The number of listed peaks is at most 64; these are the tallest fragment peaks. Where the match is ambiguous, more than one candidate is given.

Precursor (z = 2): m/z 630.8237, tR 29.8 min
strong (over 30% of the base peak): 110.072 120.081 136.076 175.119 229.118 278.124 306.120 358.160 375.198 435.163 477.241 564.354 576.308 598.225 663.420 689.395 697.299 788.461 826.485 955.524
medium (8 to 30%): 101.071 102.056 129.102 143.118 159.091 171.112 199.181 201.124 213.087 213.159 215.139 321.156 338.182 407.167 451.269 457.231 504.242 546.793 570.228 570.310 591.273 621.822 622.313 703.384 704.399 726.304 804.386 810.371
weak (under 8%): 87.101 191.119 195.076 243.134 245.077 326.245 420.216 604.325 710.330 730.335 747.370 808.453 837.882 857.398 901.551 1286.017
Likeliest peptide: (-17.03)-QGHEYVILYR
Estimated probability: 0.99
Not ruled out: none found
Mods: cyclisation to pyroglutamate on the N-terminus | Chemical formula: C59H85N15O16 | Theoretical neutral mass: 1259.6299 Da | Error: +2.4 ppm | Backbone bonds with an ion: 8 of 9 | Taxon: Homo sapiens
Peaks accounted for:
* 826.485 = y6
* 306.120 = b3
* 110.072 = H immonium
* 435.163 = b4
* 663.420 = y5
* 955.524 = y7
* 136.076 = Y immonium
* 175.119 = y1
* 564.354 = y4
* 598.225 = b5
* 278.124 = a3
* 697.299 = b6
* 451.269 = y3
* 621.822 = precursor-H2O++
* 102.056 = E immonium
* 407.167 = a4
* 546.793 = y8++
* 338.182 = y2
* 810.371 = b7
* 570.228 = a5
* 101.071 = Q immonium
* 321.156 = y2-NH3
* 622.313 = precursor-NH3++
* 213.159 = internal-VI
* 326.245 = internal-VIL

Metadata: The sample under study is from Homo sapiens. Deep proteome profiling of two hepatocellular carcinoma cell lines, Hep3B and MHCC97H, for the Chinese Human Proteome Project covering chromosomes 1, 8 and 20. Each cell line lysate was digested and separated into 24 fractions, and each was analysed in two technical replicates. The sample: run type: fraction series; strain: Hep3B; material: cells; health: hepatocellular carcinoma; method: Q Exactive, data-dependent LC-MS/MS; fraction: fraction 4. Acquired with HCD fragmentation.